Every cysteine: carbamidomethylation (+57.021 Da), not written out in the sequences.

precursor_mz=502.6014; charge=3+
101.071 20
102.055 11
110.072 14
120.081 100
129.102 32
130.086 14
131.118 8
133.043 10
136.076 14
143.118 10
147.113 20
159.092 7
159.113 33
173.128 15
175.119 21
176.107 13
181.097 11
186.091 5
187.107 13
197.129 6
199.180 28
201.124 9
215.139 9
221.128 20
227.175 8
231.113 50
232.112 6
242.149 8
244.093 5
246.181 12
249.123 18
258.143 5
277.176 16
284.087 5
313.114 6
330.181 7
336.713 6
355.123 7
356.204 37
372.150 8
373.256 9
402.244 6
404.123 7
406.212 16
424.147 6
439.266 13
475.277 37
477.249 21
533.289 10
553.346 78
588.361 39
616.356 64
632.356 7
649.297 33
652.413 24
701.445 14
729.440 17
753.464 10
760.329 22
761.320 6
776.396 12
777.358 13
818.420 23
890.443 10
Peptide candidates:
  RAQFILQGDACVK	0.99
Chemical formula: C65H108N20O19S | Theoretical neutral mass: 1504.7820 Da | Organism: Bos taurus | Stretches of unproven order: R1-Q3, F4-I5, G8-D9
Assignments:
- 120.08: F immonium
- 616.36: b5
- 588.36: a5
- 356.20: b3
- 649.30: y6
- 129.10: y1-H2O
- 760.33: y7-NH3
- 477.25: y4
- 147.11: y1
- 101.07: Q immonium
- 729.44: b6
- 406.21: y3
- 130.09: y1-NH3
- 701.45: a6
- 777.36: y7
- 246.18: y2
- 890.44: y8
- 133.04: C(cam) immonium
- 372.15: internal-QGDA
- 404.12: internal-GDAC
- 244.09: internal-GDA

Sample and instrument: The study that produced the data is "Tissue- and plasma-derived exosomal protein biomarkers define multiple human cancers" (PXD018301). The study's record names Homo sapiens and Mus musculus. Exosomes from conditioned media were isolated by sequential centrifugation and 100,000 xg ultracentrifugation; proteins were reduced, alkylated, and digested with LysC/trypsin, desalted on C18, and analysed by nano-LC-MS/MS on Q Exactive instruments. The sample: strain: Pan02 (pancreatic cancer cell line); material: exosomes from cell culture supernatant; extract: sequential ultracentrifugation, tryptic digest. The protease used was trypsin. The experiment used HCD for fragmentation.